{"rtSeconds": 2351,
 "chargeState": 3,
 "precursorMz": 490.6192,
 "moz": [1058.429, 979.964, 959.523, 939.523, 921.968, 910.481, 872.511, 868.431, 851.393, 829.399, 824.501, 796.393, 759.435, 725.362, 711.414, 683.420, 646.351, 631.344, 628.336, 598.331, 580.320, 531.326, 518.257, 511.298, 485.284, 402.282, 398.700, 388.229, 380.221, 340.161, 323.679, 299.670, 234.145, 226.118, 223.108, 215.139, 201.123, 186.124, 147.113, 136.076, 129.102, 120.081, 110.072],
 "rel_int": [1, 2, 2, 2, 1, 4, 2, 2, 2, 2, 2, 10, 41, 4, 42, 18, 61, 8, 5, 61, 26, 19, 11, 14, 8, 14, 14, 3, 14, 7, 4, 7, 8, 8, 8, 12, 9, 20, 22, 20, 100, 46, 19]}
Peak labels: 129.102 y1-H2O | 147.113 y1 | 201.123 internal SI | 299.670 b6^2 | 323.679 y5^2 | 380.221 y6^2 | 402.282 y3 | 511.298 b5 | 531.326 y4 | 580.320 b6-H2O | 598.331 b6 | 628.336 y5-H2O | 646.351 y5 | 683.420 a7 | 711.414 b7 | 759.435 y6 | 824.501 b8 | 939.523 b9
Rank 1: SRPVASILDEVRK
Estimated probability: 0.99
PTMs: none | Chemical formula: C63H112N20O20 | Theoretical neutral mass: 1468.8362 Da | Precursor error: -0.3 ppm | Share of listed intensity explained: 67% | Bond coverage: 7 of 12 | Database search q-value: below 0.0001 | Source protein: Mitochondrial tRNA methylthiotransferase CDK5RAP1 (Cdk5rap1, Q8BTW8) | Location: 275-287

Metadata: In terms of species, the sample is from Mus musculus. Experimental condition: material: nuclear extract; extract: GFP-trap immunoprecipitate. Proteins were proteolysed with trypsin. Data were collected with HCD fragmentation on Q Exactive HF-X.